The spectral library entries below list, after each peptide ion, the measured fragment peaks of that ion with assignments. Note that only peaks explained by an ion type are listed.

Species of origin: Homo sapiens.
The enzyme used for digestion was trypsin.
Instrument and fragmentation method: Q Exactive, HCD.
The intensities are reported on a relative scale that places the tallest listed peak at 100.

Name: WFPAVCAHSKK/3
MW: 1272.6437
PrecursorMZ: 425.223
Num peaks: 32
110.071 9 immonium H
120.081 29 immonium F
129.102 31 y1-H2O
130.086 11 y1-NH3
141.102 32 int(PA-CO)
143.118 4 int(AV-CO)
147.113 24 y1
159.091 29 immonium W
169.097 46 int(PA)
171.112 3 int(AV)
216.134 3 int(SK)
268.165 7 int(PAV)
275.208 4 y2
306.160 60 a2
314.172 13 y9 3+
334.154 10 b2
362.239 9 y3
386.710 5 y7 2+
419.546 12 parent-NH3 3+
422.228 10 y8 2+
461.750 10 y9-H2O 2+
470.755 100 y9 2+
499.298 6 y4
544.289 11 y10 2+
570.336 7 y5
579.271 7 int(PAVCAH)
655.337 3 y6-H2O
673.344 33 y6
754.403 4 y7-H2O
772.412 40 y7
825.436 3 y8-H2O
843.449 37 y8
Confidence: high, 99%

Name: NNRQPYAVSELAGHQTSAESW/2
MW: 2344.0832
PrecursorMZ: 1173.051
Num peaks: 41
292.128 4 y2
385.193 10 b3
513.252 21 b4
680.288 7 y6
769.376 9 b14 2+
773.367 14 b6
790.335 5 y7-H2O
808.345 15 y7
833.405 26 b15 2+
844.403 14 b7
875.424 5 b16-NH3 2+
883.931 27 b16 2+
915.484 5 a8
918.441 8 b17-H2O 2+
927.447 17 b17 2+
943.473 40 b8
945.404 16 y8
953.960 14 b18-H2O 2+
962.965 23 b18 2+
1002.426 33 y9
1018.973 7 b19-NH3 2+
1027.488 66 b19 2+
1030.506 10 b9
1059.004 5 y19 2+
1061.996 14 b20-H2O 2+
1071.005 34 b20 2+
1073.464 23 y10
1116.030 5 y20 2+
1159.549 19 b10
1164.045 46 parent-H2O 2+
1164.540 100 parent-NH3 2+
1186.552 13 y11
1272.634 26 b11
1343.671 38 b12
1400.696 17 b13
1402.624 29 y13
1501.692 10 y14
1537.749 32 b14
1572.722 10 y15
1665.805 12 b15
1832.841 14 y17
Confidence: high, 99%